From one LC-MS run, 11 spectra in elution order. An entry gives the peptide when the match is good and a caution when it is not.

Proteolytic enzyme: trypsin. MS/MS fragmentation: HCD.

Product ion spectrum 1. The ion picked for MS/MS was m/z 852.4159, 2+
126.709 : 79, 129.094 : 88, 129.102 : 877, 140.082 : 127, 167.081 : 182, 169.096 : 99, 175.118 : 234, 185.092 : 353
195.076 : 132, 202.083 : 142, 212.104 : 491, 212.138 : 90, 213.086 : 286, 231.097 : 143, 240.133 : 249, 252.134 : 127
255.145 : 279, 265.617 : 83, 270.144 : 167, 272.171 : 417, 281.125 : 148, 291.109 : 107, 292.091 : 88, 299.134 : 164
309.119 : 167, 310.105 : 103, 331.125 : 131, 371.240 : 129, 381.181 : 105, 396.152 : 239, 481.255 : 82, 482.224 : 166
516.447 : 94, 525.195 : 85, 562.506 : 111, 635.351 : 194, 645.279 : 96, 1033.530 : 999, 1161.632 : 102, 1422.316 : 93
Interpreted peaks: 169.096 is internal PA, 175.118 is y1, 185.092 is a2, 195.076 is b2-H2O, 202.083 is internal NS, 212.104 is internal PN, 213.086 is b2, 231.097 is internal TE, 252.134 is internal PAT-H2O, 255.145 is y2-NH3, 270.144 is internal PAT, 272.171 is y2, 299.134 is a3, 309.119 is b3-H2O, 310.105 is b3-NH3, 331.125 is internal NSE, 371.240 is y3, 396.152 is b4-H2O, 525.195 is b5-H2O, 635.351 is y5, 1033.530 is y9, 1161.632 is y10
ID: DPNSEKPATETYVPR, secure
Theoretical neutral mass: 1702.8162 Da; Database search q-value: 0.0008; Order not fixed by the main ion series: D1-P2, N3-E5, P7-E10, T11-Y12

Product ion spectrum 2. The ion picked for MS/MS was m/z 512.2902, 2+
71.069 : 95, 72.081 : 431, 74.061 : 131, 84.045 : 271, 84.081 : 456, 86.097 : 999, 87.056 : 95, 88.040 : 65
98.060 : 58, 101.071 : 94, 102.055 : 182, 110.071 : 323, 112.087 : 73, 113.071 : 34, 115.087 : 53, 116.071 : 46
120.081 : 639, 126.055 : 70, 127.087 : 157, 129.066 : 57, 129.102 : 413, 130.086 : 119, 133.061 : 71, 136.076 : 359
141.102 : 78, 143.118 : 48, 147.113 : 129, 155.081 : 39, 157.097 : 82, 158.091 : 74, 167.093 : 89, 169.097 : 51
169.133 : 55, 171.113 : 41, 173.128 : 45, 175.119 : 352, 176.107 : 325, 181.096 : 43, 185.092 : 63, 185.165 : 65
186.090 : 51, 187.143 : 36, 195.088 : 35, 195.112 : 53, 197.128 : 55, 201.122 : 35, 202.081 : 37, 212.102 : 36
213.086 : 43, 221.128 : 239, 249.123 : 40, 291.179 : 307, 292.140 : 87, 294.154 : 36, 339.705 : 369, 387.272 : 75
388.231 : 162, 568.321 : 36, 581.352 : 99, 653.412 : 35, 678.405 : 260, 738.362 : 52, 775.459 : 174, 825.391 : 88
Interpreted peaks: 72.081 is V immonium, 74.061 is T immonium, 86.097 is L/I immonium, 110.071 is H immonium, 112.087 is R-NH3 immonium, 120.081 is F immonium, 158.091 is y1-NH3, 175.119 is y1, 195.112 is internal PP, 221.128 is a2, 249.123 is b2, 291.179 is y4(2+), 292.140 is internal PH[Carbamidomethyl], 294.154 is internal H[Carbamidomethyl]V, 339.705 is y5(2+), 387.272 is y3, 388.231 is y6(2+), 581.352 is y4, 678.405 is y5, 775.459 is y6
ID: FTPPH[Carbamidomethyl]VIR, probable
Theoretical neutral mass: 1022.5661 Da; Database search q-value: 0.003; Order not fixed by the main ion series: F1-T2, V6-I7

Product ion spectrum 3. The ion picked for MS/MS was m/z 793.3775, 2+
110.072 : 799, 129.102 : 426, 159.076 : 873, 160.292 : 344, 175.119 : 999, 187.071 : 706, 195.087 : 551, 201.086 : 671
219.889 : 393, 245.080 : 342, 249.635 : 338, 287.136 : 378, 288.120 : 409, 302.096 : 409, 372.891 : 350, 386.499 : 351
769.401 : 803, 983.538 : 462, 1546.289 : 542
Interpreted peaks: 110.072 is H immonium, 159.076 is b2, 175.119 is y1, 187.071 is internal GE, 195.087 is internal GH, 201.086 is internal AE, 245.080 is internal ED, 287.136 is y2-NH3, 288.120 is b3, 769.401 is y7, 983.538 is y9
ID: TGEDAETLGLTGHER, probable
Theoretical neutral mass: 1584.7380 Da; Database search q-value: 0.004; Order not fixed by the main ion series: T1-G2, D4-E6, T7-L8, G9-E14

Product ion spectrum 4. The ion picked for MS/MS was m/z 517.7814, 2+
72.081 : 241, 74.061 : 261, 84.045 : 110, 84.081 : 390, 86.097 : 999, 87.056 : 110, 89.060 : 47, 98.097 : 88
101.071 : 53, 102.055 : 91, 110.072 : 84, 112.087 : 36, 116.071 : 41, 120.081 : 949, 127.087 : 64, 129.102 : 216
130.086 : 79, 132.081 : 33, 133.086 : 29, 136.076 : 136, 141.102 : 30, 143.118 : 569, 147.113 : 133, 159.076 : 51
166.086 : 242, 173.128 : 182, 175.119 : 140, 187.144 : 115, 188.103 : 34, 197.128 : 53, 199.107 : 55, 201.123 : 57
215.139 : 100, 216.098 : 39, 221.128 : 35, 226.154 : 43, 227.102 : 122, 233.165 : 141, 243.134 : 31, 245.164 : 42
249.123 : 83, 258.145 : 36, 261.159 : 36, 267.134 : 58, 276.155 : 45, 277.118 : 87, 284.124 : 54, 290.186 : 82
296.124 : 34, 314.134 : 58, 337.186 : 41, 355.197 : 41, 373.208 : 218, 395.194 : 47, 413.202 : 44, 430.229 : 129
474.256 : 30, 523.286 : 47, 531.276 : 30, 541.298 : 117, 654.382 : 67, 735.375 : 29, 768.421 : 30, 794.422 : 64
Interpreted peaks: 72.081 is V immonium, 74.061 is a1, 84.045 is E-H2O immonium, 84.081 is K-NH3 immonium, 86.097 is L/I immonium, 87.056 is N immonium, 102.055 is E immonium, 129.102 is y1-H2O, 130.086 is y1-NH3, 147.113 is y1, 173.128 is a2, 201.123 is b2, 258.145 is b3, 276.155 is y2, 430.229 is b5, 531.276 is b6
ID: TVGATTLNEK picked at isotope +1, favoured

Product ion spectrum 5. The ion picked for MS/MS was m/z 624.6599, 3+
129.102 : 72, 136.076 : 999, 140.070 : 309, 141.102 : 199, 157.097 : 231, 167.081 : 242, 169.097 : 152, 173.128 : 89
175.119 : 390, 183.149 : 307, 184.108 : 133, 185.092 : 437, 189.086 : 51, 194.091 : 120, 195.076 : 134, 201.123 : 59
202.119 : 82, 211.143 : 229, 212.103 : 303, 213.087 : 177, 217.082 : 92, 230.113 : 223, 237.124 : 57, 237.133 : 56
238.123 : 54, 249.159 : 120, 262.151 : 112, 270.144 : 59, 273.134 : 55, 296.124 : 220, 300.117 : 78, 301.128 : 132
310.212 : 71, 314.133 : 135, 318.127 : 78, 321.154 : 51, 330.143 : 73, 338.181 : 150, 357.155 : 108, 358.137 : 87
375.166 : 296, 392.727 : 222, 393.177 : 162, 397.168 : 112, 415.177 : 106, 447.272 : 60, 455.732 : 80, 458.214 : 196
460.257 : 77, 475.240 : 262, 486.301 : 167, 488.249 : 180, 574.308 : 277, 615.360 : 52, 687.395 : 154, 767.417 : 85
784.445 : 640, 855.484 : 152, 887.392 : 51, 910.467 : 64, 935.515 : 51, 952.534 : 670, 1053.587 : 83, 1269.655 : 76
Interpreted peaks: 136.076 is Y immonium, 141.102 is internal PA-CO, 157.097 is internal PS-CO, 167.081 is internal PS-H2O, 169.097 is internal PA, 175.119 is y1, 183.149 is internal LP-CO, 185.092 is internal PS, 189.086 is internal SE-CO, 202.119 is a2, 211.143 is internal LP, 212.103 is b2-H2O, 213.087 is b2-NH3, 217.082 is internal SE, 230.113 is b2, 237.133 is internal VH, 238.123 is y3(2+), 270.144 is internal TPA, 273.134 is internal HY-CO, 296.124 is internal PSE-H2O, 300.117 is internal SET-H2O, 301.128 is internal HY, 310.212 is internal PLV, 314.133 is internal PSE, 318.127 is internal SET, 321.154 is y2-NH3, 338.181 is y2, 375.166 is b3-H2O, 392.727 is y6(2+), 393.177 is b3, 447.272 is internal PLVH, 458.214 is y3-NH3, 475.240 is y3, 488.249 is b4-H2O, 574.308 is y4, 615.360 is internal PAPLVH, 687.395 is y5, 767.417 is y6-NH3, 784.445 is y6, 855.484 is y7, 935.515 is y8-NH3, 952.534 is y8, 1053.587 is y9, 1269.655 is y11
ID: QTYLPSETPAPLVHYR, secure
Theoretical neutral mass: 1870.9577 Da; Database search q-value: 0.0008; Order not fixed by the main ion series: Q1-T2, L4-P5, S6-E7

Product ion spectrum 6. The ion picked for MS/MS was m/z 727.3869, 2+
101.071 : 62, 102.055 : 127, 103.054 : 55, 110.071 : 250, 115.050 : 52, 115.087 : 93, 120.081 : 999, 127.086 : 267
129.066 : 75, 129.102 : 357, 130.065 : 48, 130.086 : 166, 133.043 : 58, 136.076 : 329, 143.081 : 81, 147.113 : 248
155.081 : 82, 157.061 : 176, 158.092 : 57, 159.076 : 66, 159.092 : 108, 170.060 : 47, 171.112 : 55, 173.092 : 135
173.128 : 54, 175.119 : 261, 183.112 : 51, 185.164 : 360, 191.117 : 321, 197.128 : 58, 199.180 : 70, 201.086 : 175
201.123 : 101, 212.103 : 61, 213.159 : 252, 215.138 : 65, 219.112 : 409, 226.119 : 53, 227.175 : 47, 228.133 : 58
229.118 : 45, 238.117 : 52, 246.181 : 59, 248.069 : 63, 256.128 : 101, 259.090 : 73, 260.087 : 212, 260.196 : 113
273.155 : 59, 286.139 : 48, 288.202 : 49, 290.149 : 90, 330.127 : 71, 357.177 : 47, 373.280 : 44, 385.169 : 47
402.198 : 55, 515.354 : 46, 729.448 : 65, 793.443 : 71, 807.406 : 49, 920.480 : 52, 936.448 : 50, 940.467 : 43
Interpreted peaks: 129.102 is y1-H2O, 130.086 is y1-NH3, 133.043 is C(cam) immonium, 136.076 is Y immonium, 147.113 is y1, 185.164 is a2, 213.159 is b2, 246.181 is y2, 515.354 is y5, 793.443 is y7
ID: VLLSC[Carbamidomethyl]SYDGLVVK picked at isotope +1, favoured or FAAEEISSM[Oxidation]VLIK, outside chance
The evidence is split between these peptides.

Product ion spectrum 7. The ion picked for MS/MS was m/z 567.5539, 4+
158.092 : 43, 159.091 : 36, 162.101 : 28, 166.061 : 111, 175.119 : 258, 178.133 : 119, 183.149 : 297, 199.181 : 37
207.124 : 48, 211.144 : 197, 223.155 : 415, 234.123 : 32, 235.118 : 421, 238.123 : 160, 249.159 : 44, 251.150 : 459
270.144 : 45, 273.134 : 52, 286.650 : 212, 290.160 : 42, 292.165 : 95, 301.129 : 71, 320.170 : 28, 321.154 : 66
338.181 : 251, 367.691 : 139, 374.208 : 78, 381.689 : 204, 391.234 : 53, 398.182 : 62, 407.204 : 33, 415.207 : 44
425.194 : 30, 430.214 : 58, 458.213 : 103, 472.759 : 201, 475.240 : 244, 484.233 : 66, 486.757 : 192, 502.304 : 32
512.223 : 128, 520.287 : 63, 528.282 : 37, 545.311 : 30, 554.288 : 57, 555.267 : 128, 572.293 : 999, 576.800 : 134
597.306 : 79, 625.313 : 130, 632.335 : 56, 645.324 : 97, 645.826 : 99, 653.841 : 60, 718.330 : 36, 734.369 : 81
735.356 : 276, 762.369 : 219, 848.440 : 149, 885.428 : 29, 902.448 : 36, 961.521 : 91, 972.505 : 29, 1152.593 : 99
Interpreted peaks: 158.092 is y1-NH3, 175.119 is y1, 183.149 is internal PI-CO, 207.124 is internal PH-CO, 211.144 is internal PI, 223.155 is a2, 235.118 is internal PH, 238.123 is y3(2+), 251.150 is b2, 273.134 is internal HY-CO, 286.650 is y4(2+), 292.165 is internal YK, 301.129 is internal HY, 320.170 is b3-H2O, 321.154 is y2-NH3, 338.181 is b3, 374.208 is internal PIY, 398.182 is internal YPH, 458.213 is y3-NH3, 475.240 is y3, 502.304 is internal PIYK, 545.311 is y8(2+), 555.267 is y4-NH3, 572.293 is y4, 645.324 is b10-NH3(2+), 645.826 is b10-NH3(2+) isotope, 653.841 is b10(2+), 718.330 is y5-NH3, 735.356 is y5, 848.440 is y6, 961.521 is y7
ID: HLSC[Carbamidomethyl]LH[Carbamidomethyl]PIYKLLYPHYR, uncertain or [Carbamidomethyl]-HLSC[Carbamidomethyl]LHPIYKLLYPHYR, outside chance or HLSC[Carbamidomethyl]LHPIYK[Carbamidomethyl]LLYPHYR, outside chance
Localization is not certain.

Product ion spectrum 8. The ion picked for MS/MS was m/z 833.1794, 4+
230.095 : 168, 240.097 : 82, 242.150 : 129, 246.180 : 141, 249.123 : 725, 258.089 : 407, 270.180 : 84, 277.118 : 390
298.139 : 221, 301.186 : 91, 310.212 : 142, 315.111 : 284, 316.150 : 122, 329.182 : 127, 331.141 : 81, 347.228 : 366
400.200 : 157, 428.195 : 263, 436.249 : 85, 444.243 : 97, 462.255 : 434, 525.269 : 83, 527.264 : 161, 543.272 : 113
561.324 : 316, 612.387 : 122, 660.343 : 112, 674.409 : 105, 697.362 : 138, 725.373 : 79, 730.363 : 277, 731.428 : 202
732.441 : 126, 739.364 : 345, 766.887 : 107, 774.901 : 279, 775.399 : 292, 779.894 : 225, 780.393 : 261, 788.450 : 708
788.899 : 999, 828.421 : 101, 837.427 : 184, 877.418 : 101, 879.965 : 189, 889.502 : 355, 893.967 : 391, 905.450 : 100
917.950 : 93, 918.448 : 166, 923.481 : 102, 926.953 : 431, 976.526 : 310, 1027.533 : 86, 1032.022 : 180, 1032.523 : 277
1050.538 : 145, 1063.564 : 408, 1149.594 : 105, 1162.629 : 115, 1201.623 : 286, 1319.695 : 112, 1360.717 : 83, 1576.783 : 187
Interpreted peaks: 246.180 is y2, 249.123 is a2, 270.180 is internal GLV, 277.118 is b2, 298.139 is internal VDT-H2O, 310.212 is internal VPI, 315.111 is internal PC[Carbamidomethyl]G, 316.150 is internal VDT, 329.182 is internal TGGL, 331.141 is internal C[Carbamidomethyl]GL, 347.228 is y3, 428.195 is internal PC[Carbamidomethyl]GL, 436.249 is y9-H2O(2+), 444.243 is y4-H2O, 462.255 is y4, 527.264 is internal PC[Carbamidomethyl]GLV, 561.324 is y5, 674.409 is y6, 731.428 is y7, 788.450 is y8, 889.502 is y9, 976.526 is y10, 1063.564 is y11, 1162.629 is y12
ID: FEPC[Carbamidomethyl]GLVQLH[Carbamidomethyl]AMPYGTVPIVSSTGGLVDTVK, outside chance

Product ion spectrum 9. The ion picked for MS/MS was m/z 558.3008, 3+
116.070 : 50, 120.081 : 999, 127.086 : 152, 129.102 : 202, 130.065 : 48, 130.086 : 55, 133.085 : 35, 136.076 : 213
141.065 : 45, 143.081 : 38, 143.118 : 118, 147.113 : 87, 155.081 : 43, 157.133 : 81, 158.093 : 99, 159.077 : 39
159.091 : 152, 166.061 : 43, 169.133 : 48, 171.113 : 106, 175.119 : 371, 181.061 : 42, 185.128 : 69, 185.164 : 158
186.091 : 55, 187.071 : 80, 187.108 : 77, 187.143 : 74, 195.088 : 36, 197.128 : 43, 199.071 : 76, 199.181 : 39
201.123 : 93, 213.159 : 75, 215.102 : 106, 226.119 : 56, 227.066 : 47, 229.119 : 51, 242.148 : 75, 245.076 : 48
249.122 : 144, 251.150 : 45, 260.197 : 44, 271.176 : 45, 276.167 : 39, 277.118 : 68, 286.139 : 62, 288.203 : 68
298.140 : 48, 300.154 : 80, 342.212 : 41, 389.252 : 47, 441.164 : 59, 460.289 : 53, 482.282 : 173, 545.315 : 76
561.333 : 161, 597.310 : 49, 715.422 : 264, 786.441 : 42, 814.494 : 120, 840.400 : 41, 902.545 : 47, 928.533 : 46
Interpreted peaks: 158.093 is y1-NH3, 175.119 is y1, 227.066 is b2-H2O, 242.148 is internal AVA, 245.076 is b2, 276.167 is y2, 286.139 is internal DVA, 389.252 is y3, 441.164 is b4-H2O, 460.289 is y4, 561.333 is y5, 786.441 is y7-NH3, 928.533 is y9-NH3
ID: EDVDVAVAAAK[Carbamyl]TALTR, outside chance

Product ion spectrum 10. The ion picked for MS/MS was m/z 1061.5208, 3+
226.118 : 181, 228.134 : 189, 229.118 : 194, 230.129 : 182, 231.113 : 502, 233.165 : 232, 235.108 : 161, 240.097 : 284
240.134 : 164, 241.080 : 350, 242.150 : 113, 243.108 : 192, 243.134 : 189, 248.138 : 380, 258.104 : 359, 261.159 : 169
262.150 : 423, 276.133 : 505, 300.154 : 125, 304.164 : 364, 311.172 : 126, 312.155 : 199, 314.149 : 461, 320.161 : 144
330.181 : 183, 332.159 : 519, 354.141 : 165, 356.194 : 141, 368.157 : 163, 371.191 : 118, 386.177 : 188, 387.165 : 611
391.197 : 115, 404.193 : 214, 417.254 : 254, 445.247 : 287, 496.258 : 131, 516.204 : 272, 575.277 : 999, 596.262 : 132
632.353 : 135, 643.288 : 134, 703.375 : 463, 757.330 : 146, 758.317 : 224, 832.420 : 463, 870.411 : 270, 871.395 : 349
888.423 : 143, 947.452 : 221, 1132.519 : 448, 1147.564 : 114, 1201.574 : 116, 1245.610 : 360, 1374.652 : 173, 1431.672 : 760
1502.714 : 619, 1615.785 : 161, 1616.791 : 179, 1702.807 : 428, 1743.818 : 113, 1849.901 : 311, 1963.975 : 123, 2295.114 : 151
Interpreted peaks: 228.134 is internal NL, 233.165 is internal FL-CO, 235.108 is internal SF, 242.150 is internal LAG, 243.108 is internal QN, 243.134 is internal EL, 248.138 is a2, 261.159 is internal FL, 262.150 is y2, 276.133 is b2, 300.154 is internal GEL, 314.149 is internal PSF-H2O, 332.159 is internal PSF, 356.194 is internal QNL, 371.191 is internal LAGE, 386.177 is b3-H2O, 387.165 is b3-NH3, 391.197 is y3, 404.193 is b3, 445.247 is internal LPSF, 516.204 is b4-NH3, 575.277 is y5, 643.288 is b5-H2O, 703.375 is y6, 757.330 is b6-H2O, 758.317 is b6-NH3, 832.420 is y7, 870.411 is b7-H2O, 871.395 is b7-NH3, 888.423 is b7, 947.452 is y8, 1132.519 is y10, 1147.564 is y21(2+), 1201.574 is b10-H2O, 1245.610 is y11, 1374.652 is y12, 1431.672 is y13, 1502.714 is y14, 1615.785 is y15, 1616.791 is y15 isotope, 1702.807 is y16, 1849.901 is y17
ID: QFQEQNLPSFLFSLAGELANDEKPSESR picked at isotope +1, secure
Theoretical neutral mass: 3180.5364 Da; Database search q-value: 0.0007; Order not fixed by the main ion series: Q1-F2, E4-L7, P8-L11, A19-N20, P24-S25, S27-R28

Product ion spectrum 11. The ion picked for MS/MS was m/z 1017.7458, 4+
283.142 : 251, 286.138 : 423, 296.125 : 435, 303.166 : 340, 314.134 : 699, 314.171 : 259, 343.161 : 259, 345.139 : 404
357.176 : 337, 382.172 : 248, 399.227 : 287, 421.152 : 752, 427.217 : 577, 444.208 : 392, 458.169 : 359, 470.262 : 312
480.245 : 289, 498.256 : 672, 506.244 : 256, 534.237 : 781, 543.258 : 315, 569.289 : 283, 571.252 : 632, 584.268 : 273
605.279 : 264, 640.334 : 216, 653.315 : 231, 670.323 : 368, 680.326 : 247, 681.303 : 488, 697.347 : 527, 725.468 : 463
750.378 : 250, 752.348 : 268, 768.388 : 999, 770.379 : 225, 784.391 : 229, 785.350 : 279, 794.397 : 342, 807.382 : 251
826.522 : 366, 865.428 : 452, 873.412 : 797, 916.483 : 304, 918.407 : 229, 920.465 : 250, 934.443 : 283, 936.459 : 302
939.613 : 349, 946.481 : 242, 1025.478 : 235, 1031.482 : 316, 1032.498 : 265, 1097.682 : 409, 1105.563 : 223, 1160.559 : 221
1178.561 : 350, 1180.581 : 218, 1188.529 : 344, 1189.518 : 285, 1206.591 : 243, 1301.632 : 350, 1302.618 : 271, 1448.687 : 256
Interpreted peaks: 286.138 is y3-NH3, 296.125 is internal PSE-H2O, 303.166 is y3, 314.134 is internal PSE, 314.171 is internal EIA, 357.176 is internal LQD, 399.227 is y4-NH3, 421.152 is internal PC[Carbamidomethyl]Y, 427.217 is internal PSEI, 444.208 is internal SLQD, 458.169 is internal PN[Deamidated]GGM, 498.256 is internal PSEIA, 534.237 is internal PC[Carbamidomethyl]YL, 571.252 is internal PN[Deamidated]GGMI, 584.268 is b6, 680.326 is b7-NH3, 681.303 is internal PC[Carbamidomethyl]YLF, 697.347 is b7, 750.378 is b8-H2O, 768.388 is b8, 865.428 is b9, 873.412 is y9, 1025.478 is b10, 1188.529 is b11, 1301.632 is b12, 1448.687 is b13
ID: AAQPSEIAPC[Carbamidomethyl]YLFLASLQDSSYFTGQVLHPN[Deamidated]GGMIVNA, favoured